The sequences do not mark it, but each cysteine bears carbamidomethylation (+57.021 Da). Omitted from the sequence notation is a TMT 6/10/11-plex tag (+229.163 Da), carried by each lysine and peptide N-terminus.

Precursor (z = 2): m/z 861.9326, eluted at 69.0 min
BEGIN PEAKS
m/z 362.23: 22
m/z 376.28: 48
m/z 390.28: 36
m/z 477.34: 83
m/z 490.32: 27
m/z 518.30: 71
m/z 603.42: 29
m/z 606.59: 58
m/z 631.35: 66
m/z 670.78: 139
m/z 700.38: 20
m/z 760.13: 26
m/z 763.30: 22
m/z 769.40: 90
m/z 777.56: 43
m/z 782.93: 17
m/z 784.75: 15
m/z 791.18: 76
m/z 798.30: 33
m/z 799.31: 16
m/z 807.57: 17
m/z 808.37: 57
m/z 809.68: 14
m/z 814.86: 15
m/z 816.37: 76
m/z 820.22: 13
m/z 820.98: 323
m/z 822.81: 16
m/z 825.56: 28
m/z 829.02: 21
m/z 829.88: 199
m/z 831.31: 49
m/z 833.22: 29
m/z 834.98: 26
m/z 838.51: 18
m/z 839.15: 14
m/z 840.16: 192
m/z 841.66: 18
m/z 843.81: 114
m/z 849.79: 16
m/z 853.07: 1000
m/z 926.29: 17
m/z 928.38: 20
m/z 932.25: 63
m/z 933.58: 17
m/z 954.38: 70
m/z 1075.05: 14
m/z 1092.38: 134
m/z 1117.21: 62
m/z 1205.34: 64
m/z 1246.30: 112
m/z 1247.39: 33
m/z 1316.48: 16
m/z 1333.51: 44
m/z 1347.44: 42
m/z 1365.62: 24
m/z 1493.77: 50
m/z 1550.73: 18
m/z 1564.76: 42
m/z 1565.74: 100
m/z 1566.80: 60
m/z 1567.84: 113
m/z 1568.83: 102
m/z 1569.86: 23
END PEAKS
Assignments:
376.28	y1 +K
477.34	y2 +T
769.40	y4 +YE
932.25	y5 +Y
1092.38	y6 +C
1205.34	y7 +L
1333.51	y8 +Q
390.28	b1 +C
518.30	b2 +Q
631.35	b3 +L
791.18	b4 +C
954.38	b5 +Y
1117.21	b6 +Y
1246.30	b7 +E
1347.44	b8 +T
362.23	a1
490.32	a2
763.30	a4
853.07	precursor-18^2+
1247.39	b7 M+1
Top candidate: CQLCYYETK - 0.99
Monoisotopic mass: 1721.8523 Da
Precursor mass error: -0.9 ppm
Intensity explained: 49%
Bonds covered: 8 of 8
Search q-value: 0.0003
Source protein: Zinc finger protein 462 (ZNF462, Q96JM2)
Organism: Homo sapiens
Order not shown by the fragments: none

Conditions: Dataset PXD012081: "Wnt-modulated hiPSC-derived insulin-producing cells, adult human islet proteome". Sample species: Homo sapiens. Digestion enzyme: trypsin. Which instrument and fragmentation? Orbitrap Fusion and CID. MS2 resolution: low (0.5 m/z tolerance).